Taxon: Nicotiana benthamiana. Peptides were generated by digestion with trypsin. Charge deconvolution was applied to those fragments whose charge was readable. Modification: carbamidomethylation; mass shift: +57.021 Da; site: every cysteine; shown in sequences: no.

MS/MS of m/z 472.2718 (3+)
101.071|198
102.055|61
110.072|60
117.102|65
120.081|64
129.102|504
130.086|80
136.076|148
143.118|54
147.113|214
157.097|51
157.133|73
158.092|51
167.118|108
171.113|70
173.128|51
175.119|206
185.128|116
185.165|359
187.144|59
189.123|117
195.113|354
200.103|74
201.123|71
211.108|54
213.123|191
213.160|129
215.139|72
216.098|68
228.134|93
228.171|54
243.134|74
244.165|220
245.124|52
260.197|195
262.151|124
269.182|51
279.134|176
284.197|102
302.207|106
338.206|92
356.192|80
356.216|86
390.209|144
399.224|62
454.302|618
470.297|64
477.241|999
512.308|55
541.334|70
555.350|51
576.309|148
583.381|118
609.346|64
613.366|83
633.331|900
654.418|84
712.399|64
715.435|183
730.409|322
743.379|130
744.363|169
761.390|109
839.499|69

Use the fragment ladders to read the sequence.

Precursor neutral mass is 1413.794 Da (m/z 472.2718, charge state 3+).

y ions in order from the C-terminus, measured from water plus a proton (19.018):
y1 175.119: +156.101 = R
y2 262.151: +87.032 = S
y3 390.209: +128.058 = Q
y4 477.241: +87.032 = S
y5 576.309: +99.068 = V
y6 633.331: +57.022 = G
y7 761.390: +128.059 = Q
Delta (MH+ - last y): 653.41 = a gap that this step does not resolve

We read the b series from the N-terminus, starting from a proton (1.007):
b2 228.171: +227.164 = a gap, perhaps K + V
b4 470.297: +242.126 = a gap, perhaps E + L/I, or K + N
b5 583.381: +113.084 = L/I
b6 654.418: +71.037 = A
b8 839.499: +185.081 = a gap, perhaps A + N, or G + Q

From these steps alone: {227.164}{242.126}LAQGVSQSR. Mass does not tell L from I, so L stands for either.

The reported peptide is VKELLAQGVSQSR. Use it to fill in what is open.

VK accounts for the 227.164 gap (calc. 227.163).
EL accounts for the 242.126 gap (calc. 242.127).
Calculated mass 1413.794 Da; observed 1413.794 Da.

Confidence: 99%
Peak identities: 477.241 (y_4), 633.331 (y_6), 175.119 (y_1), 101.071 (imm Q), 744.363 (y_7-NH3), 576.309 (y_5), 390.209 (y_3), 743.379 (y_7-H2O), 262.151 (y_2), 583.381 (b_5), 761.390 (y_7), 338.206 (int. ELL-H2O), 356.216 (int. ELL), 654.418 (b_6), 356.192 (int. AQGV), 839.499 (b_8), 470.297 (b_4), 102.055 (imm E), 228.171 (b_2), 245.124 (y_2-NH3), 158.092 (y_1-NH3)